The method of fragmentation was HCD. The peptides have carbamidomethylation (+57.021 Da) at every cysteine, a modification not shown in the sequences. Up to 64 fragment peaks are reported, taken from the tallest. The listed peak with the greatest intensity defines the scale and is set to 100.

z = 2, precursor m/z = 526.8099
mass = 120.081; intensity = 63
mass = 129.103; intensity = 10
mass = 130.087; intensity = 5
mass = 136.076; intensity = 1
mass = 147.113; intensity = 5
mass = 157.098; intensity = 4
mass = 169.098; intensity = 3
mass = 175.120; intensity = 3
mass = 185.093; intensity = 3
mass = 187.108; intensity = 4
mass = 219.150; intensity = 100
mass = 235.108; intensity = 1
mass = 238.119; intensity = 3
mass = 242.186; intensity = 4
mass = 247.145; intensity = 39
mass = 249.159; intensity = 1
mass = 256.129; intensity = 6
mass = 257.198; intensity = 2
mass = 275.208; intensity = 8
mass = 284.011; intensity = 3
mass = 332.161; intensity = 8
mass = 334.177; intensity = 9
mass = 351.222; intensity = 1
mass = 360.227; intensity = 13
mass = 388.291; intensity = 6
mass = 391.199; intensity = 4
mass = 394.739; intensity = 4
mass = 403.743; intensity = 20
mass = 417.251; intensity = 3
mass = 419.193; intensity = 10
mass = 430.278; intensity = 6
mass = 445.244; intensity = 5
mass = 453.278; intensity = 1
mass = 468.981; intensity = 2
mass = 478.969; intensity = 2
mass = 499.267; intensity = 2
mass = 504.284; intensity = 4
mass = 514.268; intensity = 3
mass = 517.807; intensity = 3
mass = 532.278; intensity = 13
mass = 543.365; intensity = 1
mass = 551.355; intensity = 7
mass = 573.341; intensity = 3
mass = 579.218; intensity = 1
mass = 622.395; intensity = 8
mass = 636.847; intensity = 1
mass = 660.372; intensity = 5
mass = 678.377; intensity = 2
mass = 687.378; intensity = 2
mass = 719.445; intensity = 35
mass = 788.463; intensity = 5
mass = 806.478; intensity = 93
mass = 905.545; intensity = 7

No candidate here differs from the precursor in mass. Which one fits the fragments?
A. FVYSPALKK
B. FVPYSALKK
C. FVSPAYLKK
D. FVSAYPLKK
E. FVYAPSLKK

Answer: C, FVSPAYLKK.

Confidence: 99%
Fragment matches:
- immonium F, 120.08
- y1-H2O+, 129.10
- y1-NH3+, 130.09
- immonium Y, 136.08
- y1+, 147.11
- int SP-CO, 157.10
- int PA, 169.10
- int SP, 185.09
- int VS, 187.11
- a2+, 219.15
- int AY, 235.11
- int SPA-H2O, 238.12
- int LK, 242.19
- b2+, 247.15
- int SPA, 256.13
- y2-H2O+, 257.20
- y2+, 275.21
- int PAY, 332.16
- b3+, 334.18
- y6++, 360.23
- y3+, 388.29
- y7-H2O++, 394.74
- y7++, 403.74
- int SPAY, 419.19
- b8-NH3++, 445.24
- y8++, 453.28
- parent-H2O++, 517.81
- y4+, 551.36
- int PAYLK, 573.34
- y5+, 622.40
- y6+, 719.45
- y7-H2O+, 788.46
- y7+, 806.48
- y8+, 905.55